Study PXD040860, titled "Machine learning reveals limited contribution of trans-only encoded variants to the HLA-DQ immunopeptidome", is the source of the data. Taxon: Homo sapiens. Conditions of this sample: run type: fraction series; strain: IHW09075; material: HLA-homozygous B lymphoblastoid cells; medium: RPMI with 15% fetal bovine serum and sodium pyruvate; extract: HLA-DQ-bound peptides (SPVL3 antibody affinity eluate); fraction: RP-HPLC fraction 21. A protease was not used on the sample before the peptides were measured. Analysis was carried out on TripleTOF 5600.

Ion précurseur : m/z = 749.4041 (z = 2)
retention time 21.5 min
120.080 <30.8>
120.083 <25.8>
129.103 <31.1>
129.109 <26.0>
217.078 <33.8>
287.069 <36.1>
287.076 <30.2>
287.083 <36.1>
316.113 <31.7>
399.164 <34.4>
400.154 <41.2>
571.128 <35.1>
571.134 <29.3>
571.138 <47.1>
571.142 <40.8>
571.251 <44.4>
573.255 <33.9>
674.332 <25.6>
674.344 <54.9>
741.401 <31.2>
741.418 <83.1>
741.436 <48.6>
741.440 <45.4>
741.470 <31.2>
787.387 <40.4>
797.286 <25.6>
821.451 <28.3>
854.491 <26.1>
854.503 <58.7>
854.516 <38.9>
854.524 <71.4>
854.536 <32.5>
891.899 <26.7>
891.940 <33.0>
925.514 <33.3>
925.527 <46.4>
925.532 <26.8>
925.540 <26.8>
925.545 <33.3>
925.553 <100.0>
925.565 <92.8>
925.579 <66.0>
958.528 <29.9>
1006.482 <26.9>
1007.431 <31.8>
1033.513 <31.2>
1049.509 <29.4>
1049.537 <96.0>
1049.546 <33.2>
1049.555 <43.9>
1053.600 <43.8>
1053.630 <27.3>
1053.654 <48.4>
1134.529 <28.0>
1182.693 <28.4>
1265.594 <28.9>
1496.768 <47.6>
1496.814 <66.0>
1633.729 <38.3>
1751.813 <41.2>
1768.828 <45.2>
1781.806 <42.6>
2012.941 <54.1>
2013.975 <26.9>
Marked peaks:
| m/z | ion |
|---|---|
| 741.418 | y(7) |
| 854.503 | y(8) |
| 674.344 | b(13)-NH3++ |
| 573.255 | b(5) |
| 217.078 | a(2) |
| 925.545 | y(9) |
| 316.113 | b(3) |
| 1182.693 | y(11) |
| 1053.630 | y(10) |
| 1006.482 | b(10)-H2O |
Likeliest peptide: DEAEKALGPLLARD 90%
Monoisotopic mass: 1496.7835 Da
Error: +6.8 ppm
Order not fixed by the main ion series: D1-A3, G8-D14